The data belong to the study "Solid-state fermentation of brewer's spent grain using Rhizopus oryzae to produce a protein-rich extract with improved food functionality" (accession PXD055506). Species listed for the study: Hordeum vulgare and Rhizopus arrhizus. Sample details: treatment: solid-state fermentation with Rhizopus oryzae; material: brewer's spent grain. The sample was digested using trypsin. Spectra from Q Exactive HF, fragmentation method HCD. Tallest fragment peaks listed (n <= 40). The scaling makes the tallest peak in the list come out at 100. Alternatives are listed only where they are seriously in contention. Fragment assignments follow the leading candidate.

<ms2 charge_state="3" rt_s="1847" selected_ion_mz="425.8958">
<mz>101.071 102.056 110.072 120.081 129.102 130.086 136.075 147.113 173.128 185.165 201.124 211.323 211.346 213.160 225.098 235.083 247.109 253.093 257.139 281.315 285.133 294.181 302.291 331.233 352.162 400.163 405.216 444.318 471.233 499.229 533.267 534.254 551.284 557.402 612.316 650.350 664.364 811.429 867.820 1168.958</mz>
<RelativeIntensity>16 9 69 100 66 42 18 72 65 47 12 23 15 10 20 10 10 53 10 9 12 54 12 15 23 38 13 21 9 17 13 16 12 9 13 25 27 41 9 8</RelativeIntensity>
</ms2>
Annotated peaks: Imm-Q at 101.07, Imm-E at 102.06, Imm-H at 110.07, Imm-F at 120.08, y1-H2O at 129.10, y1-NH3 at 130.09, y1 at 147.11, a2 at 185.17, b2 at 213.16, DH-CO internal at 225.10, DH internal at 253.09, HF-CO internal at 257.14, HF internal at 285.13, y2 at 294.18, VDH internal at 352.16, DHF internal at 400.16, y3-H2O at 405.22, VDHF internal at 499.23, y4-H2O at 533.27, y4-NH3 at 534.25, y4 at 551.28, b5 at 612.32, y5 at 664.36, y6 at 811.43
Sequence: LVDHFIQEFK
Assignment confidence: 99%
Not ruled out: none in contention
Elemental formula: C61H90N14O16 | Monoisotopic mass: 1274.6659 Da | Precursor mass error: -0.3 ppm | Explained intensity: 75% | Backbone bonds with an ion: 6 of 9 | Order not fixed by the main ion series: L1-V2, D3-H4, Q7-E8